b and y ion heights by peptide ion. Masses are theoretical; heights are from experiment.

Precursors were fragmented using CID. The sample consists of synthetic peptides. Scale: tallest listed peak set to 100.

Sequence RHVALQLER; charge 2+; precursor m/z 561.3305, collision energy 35
175.119 27 y(1)
273.156 1 y(4)(2+)
289.182 4 b(5)(2+)
294.167 8 b(2)
304.162 2 y(2)
353.211 10 b(6)(2+)
365.216 3 y(6)(2+)
393.236 9 b(3)
409.753 5 b(7)(2+)
414.751 3 y(7)(2+)
417.246 7 y(3)
464.273 14 b(4)
474.275 10 b(8)(2+)
483.280 22 y(8)(2+)
545.304 11 y(4)
577.357 12 b(5)
658.388 8 y(5)
705.415 28 b(6)
729.425 29 y(6)
818.500 24 b(7)
828.494 26 y(7)
947.542 83 b(8)
965.553 100 y(8)

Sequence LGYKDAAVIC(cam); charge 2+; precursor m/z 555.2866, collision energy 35
171.113 1 b(2)
179.048 41 y(1)
289.153 1 b(5)(2+)
292.133 77 y(2)
334.176 2 b(3)
391.201 8 y(3)
409.724 1 b(8)(2+)
462.238 5 y(4)
462.271 5 b(4)
466.266 6 b(9)(2+)
470.234 2 y(8)(2+)
533.275 9 y(5)
577.298 1 b(5)
648.302 6 y(6)
648.335 6 b(6)
719.372 13 b(7)
776.397 1 y(7)
818.441 100 b(8)
931.525 95 b(9)
939.460 1 y(8)
996.482 1 y(9)

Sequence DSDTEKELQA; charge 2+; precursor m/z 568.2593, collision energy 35
203.066 1 b(2)
218.114 5 y(2)
318.093 2 b(3)
331.198 2 y(3)
359.193 1 y(6)(2+)
409.716 1 y(7)(2+)
419.141 5 b(4)
459.706 15 b(8)(2+)
460.240 15 y(4)
467.230 2 y(8)(2+)
510.746 2 y(9)(2+)
523.735 100 b(9)(2+)
548.183 7 b(5)
588.335 6 y(5)
676.278 3 b(6)
717.378 5 y(6)
805.321 8 b(7)
818.425 4 y(7)
918.405 30 b(8)
933.452 4 y(8)
1020.484 1 y(9)
1046.464 1 b(9)

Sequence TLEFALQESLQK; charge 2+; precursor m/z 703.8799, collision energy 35
215.139 12 b(2)
275.171 10 y(2)
344.182 22 b(3)
366.698 1 y(6)(2+)
388.255 28 y(3)
423.240 2 y(7)(2+)
475.287 91 y(4)
491.250 16 b(4)
532.293 2 y(9)(2+)
562.287 29 b(5)
596.814 53 y(10)(2+)
604.330 76 y(5)
653.356 4 y(11)(2+)
675.371 45 b(6)
732.389 100 y(6)
803.430 28 b(7)
845.473 96 y(7)
916.510 76 y(8)
932.472 57 b(8)
1019.504 26 b(9)
1063.578 82 y(9)
1132.589 14 b(10)
1192.621 60 y(10)
1260.647 35 b(11)
1305.705 1 y(11)

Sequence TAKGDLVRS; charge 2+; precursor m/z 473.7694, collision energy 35
173.092 3 b(2)
237.121 1 b(5)(2+)
262.151 3 y(2)
295.169 1 y(5)(2+)
301.187 5 b(3)
343.198 1 b(7)(2+)
358.208 3 b(4)
361.219 5 y(3)
387.727 100 y(7)(2+)
421.248 16 b(8)(2+)
423.246 13 y(8)(2+)
586.320 3 b(6)
589.330 8 y(5)
646.352 68 y(6)
685.388 2 b(7)
774.447 12 y(7)
841.489 2 b(8)
845.484 1 y(8)